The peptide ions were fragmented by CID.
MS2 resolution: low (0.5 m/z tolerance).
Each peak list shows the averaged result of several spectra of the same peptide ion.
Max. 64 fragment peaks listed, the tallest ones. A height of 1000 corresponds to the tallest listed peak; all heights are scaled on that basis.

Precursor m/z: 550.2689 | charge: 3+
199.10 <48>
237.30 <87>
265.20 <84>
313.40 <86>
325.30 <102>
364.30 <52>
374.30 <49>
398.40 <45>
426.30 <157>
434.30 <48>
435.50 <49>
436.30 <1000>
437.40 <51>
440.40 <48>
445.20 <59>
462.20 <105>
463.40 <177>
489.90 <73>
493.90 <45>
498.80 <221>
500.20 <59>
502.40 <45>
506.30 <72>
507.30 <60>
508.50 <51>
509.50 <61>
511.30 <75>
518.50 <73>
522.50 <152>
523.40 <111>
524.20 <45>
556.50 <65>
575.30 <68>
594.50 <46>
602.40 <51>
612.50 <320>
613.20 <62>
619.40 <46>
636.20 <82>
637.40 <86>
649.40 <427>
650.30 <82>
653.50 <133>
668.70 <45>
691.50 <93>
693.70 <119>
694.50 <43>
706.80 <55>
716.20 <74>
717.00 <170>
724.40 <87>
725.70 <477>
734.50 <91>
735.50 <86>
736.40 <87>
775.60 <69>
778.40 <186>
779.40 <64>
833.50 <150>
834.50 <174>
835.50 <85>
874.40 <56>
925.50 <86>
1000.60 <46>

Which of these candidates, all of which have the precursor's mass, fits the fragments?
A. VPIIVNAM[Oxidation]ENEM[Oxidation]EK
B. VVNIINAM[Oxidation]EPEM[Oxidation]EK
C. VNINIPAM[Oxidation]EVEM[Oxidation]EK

B.

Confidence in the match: very high
Fragment matches: 199.10 [b2], 313.40 [b3], 325.30 [y5²⁺], 398.40 [a4], 426.30 [b4], 436.30 [b8²⁺], 463.40 [y7²⁺], 498.80 [y8²⁺], 522.50 [b5-NH3], 612.50 [y10²⁺], 649.40 [y5], 650.30 [y5 isotope], 653.50 [b6], 717.00 [y12-H2O²⁺], 724.40 [b7], 725.70 [y12²⁺], 775.60 [y13²⁺], 778.40 [y6], 779.40 [y6 isotope], 925.50 [y7], 1000.60 [b9]